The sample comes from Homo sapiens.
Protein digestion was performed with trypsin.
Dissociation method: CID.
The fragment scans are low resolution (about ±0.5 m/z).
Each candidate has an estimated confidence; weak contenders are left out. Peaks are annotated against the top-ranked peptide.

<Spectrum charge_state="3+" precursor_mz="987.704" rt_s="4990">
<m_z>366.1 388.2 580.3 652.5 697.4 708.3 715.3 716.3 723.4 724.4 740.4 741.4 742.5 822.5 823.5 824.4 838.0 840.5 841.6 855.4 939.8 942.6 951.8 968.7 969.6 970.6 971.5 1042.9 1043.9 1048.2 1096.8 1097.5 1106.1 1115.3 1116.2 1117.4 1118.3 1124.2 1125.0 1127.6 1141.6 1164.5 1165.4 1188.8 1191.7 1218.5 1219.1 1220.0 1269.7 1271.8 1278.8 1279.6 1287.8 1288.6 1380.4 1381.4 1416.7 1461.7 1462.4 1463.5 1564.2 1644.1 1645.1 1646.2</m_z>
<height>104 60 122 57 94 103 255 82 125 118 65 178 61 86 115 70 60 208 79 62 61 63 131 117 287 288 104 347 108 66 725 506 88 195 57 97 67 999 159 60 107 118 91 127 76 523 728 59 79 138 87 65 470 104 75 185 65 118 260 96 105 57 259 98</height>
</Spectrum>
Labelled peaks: 580.3 = y5; 708.3 = y6; 855.4 = y7; 970.6 = y8; 1141.6 = y10; 838.0 = y14 2+; 1124.2 = y19 2+; 1188.8 = y20 2+; 1287.8 = y22 2+; 388.2 = b3; 715.3 = b6; 1416.7 = b12; 1127.6 = b19 2+; 1191.7 = b20 2+; 1271.8 = b21 2+; 1278.8 = y22-H2O 2+; 697.4 = b6-H2O; 1269.7 = b11-H2O; 716.3 = b6 iso1; 971.5 = y8 iso1
Candidate: QC[+57.0215]VPTEPC[+57.0215]EDAEDDC[+71.0371]GNDFQC[+57.0215]STGR (unlikely)
Precursor neutral mass: 2960.090 Da